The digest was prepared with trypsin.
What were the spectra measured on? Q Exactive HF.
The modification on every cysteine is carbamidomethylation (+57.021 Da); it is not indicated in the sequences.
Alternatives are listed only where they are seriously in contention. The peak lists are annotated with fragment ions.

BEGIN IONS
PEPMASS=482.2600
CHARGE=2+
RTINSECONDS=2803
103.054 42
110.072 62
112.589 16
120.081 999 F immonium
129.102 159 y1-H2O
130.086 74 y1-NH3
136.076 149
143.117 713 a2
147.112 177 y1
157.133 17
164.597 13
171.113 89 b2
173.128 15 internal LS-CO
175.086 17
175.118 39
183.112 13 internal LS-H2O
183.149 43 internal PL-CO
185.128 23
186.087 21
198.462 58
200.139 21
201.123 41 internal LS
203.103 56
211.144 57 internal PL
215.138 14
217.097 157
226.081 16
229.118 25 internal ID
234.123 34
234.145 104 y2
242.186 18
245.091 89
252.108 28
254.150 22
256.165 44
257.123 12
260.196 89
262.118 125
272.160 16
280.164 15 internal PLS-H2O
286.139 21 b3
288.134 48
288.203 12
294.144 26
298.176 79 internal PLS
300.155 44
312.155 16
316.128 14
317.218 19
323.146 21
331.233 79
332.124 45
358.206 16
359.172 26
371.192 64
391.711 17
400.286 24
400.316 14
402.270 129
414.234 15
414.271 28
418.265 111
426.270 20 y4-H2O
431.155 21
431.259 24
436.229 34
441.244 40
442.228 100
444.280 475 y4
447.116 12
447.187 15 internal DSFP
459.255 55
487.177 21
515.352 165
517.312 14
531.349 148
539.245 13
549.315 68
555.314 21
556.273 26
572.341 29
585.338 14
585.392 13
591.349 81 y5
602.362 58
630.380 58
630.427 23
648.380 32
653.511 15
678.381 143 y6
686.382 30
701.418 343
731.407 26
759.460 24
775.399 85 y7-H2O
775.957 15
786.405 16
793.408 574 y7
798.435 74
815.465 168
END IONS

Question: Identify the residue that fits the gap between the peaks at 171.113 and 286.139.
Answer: Observed difference: 115.026. Matching residue: aspartate (D). Residue mass: 115.027.

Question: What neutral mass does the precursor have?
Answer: 962.505 Da, where the mass equals 2 times (m/z − 1.00728).

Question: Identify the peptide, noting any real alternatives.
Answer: GIDSFPLSK - 0.99
Further peaks fit a co-eluting peptide: KSAATLNEVITGIK, charge 3, m/z 482.28; its peaks: 260.196: y2 | 317.218: y3 | 358.206: b4 | 418.265: y4 | 459.255: b5 | 531.349: y5 | 572.341: b6 | 686.382: b7 | 759.460: y7